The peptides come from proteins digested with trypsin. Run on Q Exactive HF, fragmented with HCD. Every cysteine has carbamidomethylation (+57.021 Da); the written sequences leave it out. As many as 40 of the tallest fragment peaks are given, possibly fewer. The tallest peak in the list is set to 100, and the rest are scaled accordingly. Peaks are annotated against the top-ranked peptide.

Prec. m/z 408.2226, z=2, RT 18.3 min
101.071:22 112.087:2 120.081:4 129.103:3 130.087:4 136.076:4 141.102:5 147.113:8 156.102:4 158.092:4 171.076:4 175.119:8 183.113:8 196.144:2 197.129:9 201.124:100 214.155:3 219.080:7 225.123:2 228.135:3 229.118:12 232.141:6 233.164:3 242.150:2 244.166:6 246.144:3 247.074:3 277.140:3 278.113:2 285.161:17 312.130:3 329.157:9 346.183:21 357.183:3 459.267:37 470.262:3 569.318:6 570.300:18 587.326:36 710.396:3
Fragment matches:
mz,ion
175.119,y1
232.141,y2
346.183,y3
459.267,y4
587.326,y5
229.118,b2
470.262,b4
158.092,y1-NH3
329.157,y3-NH3
570.300,y5-NH3
201.124,a2
214.155,internal LQ-CO
228.135,internal IN
242.150,internal LQ
101.071,immonium Q
112.087,immonium R-NH3
Best candidate: DLQINGR
Estimated probability: 99%
Calculated mass: 814.4297 Da; Precursor mass error: +1.1 ppm; Intensity explained: 71%; Precursor neutral mass: 814.431 Da; Order taken from the database: D1-L2